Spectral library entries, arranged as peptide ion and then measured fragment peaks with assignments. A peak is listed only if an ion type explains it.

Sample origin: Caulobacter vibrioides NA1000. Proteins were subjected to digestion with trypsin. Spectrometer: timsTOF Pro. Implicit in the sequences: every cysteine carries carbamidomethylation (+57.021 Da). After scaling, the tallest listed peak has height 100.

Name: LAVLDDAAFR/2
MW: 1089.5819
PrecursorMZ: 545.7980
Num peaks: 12
284.1948 4 b3
328.1869 3 VLD internal
376.1999 4 y3-NH3
393.2190 2 y3
415.1805 3 LDDA internal
447.2351 3 y4-NH3
464.2596 16 y4
579.2858 24 y5
694.3109 100 y6
807.3960 65 y7
906.4661 46 y8
977.5063 18 y9
Conf.: firm, 99%

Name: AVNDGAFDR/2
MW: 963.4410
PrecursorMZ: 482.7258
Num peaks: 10
358.1354 4 NDGA internal
437.2155 6 y3
438.6967 9 y8-NH3²⁺
491.2248 4 y4-NH3
508.2517 11 y4
565.2706 90 y5
680.2971 56 y6
777.3154 38 y7-NH3
794.3404 100 y7
876.3860 4 y8-NH3
Conf.: firm, 99%

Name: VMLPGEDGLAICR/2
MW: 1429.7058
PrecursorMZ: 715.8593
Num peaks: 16
203.1198 5 a2
231.1145 3 b2
335.1484 5 y2
344.2011 2 b3
399.1476 12 PGED internal
448.2355 4 y3
456.1682 4 PGEDG internal
519.2696 2 y4
535.7590 2 y10-NH3²⁺
544.2635 100 y10²⁺
707.3578 3 p-NH3²⁺
804.3957 10 y7
915.4340 2 y8-H2O
990.4624 7 y9
1087.5179 33 y10
1200.5962 48 y11
Conf.: firm, 99%

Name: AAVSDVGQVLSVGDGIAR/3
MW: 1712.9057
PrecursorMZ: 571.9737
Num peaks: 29
300.1884 2 VLS internal
302.1325 4 VSD internal
329.1783 6 b4
401.2009 2 VSDV internal
416.2601 23 y4
426.1964 6 b5-H2O
444.2072 8 b5
444.2490 2 y9²⁺
531.2852 18 y5
543.2745 13 b6
570.2966 3 y6-H2O
588.3088 97 y6
600.2950 8 b7
687.3807 23 y7
710.3485 7 b8-H2O
711.3295 4 b8-NH3
728.3544 33 b8
756.3986 6 y8-H2O
774.4086 100 y8
799.4327 3 a9
809.4077 3 b9-H2O
827.4230 26 b9
869.4740 3 y9-H2O
887.4910 44 y9
940.4976 2 b10
986.5595 8 y10
1009.5291 6 b11-H2O
1027.5382 2 b11
1454.7620 4 y15-H2O
Conf.: firm, 99%